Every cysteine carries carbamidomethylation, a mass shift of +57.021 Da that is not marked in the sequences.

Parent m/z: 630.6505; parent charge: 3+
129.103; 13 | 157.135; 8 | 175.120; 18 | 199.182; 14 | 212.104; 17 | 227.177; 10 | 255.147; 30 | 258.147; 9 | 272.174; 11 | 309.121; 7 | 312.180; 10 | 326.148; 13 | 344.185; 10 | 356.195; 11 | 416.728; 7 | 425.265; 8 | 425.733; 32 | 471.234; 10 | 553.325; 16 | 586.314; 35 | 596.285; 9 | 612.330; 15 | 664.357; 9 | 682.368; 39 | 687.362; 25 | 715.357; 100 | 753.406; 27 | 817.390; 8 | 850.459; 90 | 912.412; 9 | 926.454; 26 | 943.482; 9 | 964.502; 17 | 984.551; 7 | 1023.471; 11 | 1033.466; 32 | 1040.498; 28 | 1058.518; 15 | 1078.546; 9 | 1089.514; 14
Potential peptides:
  NAREPFPNNPAEQLHR (very strong, 99%)
Mods: none
Chemical formula: C81H124N28O25
Theoretical neutral mass: 1888.9292 Da
Error: +0.2 ppm
Share of listed intensity explained: 66%
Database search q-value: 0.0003
Source protein: Pyruvate, phosphate dikinase (ppsA, Q1Q177)
Protein positions: 195-210
Protein's organism: Kuenenia stuttgartiensis
Observed mass: 1888.930 Da
Residues the ladder does not order: N1-E4, P5-F6
Explained peaks: y1 175.120, internal PN 212.104, y2 312.180, internal PNN 326.148, y7-H2O++ 416.728, y3 425.265, y7++ 425.733, b4 471.234, y4 553.325, b11-NH3++ 596.285, y5-H2O 664.357, y5 682.368, a6 687.362, b6 715.357, y6 753.406, y7 850.459, b8 926.454, y8 964.502, b9-NH3 1023.471, b9 1040.498, y9 1078.546

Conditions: The sample material stems from Candidatus Kuenenia stuttgartensis. Cell extract of the anammox bacterium Kuenenia stuttgartiensis strain CSTR1 was separated by size exclusion chromatography into 0.5 mL fractions. Each fraction and the crude extract were analysed by shotgun proteomics to map protein elution profiles. Recorded for this sample: run type: fraction series; strain: CSTR1; material: cell extract; extract: size exclusion fraction F3 (0.5 mL); fraction: F3. Digest: trypsin. Tandem mass spectra were obtained on Orbitrap Fusion by means of HCD fragmentation.